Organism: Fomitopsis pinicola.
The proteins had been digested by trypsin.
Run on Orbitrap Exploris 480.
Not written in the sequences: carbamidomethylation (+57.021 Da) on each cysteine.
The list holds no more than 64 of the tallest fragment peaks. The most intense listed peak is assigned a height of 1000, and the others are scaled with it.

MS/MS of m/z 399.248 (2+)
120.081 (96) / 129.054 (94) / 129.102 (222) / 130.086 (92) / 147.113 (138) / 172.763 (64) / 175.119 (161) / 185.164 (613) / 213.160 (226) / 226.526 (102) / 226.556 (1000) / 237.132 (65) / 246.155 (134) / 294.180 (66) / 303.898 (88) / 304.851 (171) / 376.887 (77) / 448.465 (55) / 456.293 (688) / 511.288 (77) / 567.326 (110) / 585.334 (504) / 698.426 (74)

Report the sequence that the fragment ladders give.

Precursor: m/z 399.248; charge: 2+; neutral mass: 796.481 Da.

The y ladder begins at 19.018 (water plus a proton) and is read from the C-terminus:
y1 175.119: +156.101 = R
y2 246.155: +71.036 = A
y4 456.293: +210.138 = perhaps L/I + P (order unknown)
y5 585.334: +129.041 = E
y6 698.426: +113.092 = L/I
Between the last y ion and the whole peptide (MH+): 99.06 = V

So far the sequence reads VLE<210.138>AR, with masses in place of the unread parts. Read L as L or I.

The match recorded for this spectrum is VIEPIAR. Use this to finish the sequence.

Gap 210.138 -> PI (210.137)
Whole peptide: calculated 796.481 Da, measured 796.481.

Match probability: 0.99
Peak assignments: y4 = 456.293, a2 = 185.164, y5 = 585.334, b2 = 213.160, y1 = 175.119, y2 = 246.155, y5-H2O = 567.326, y6 = 698.426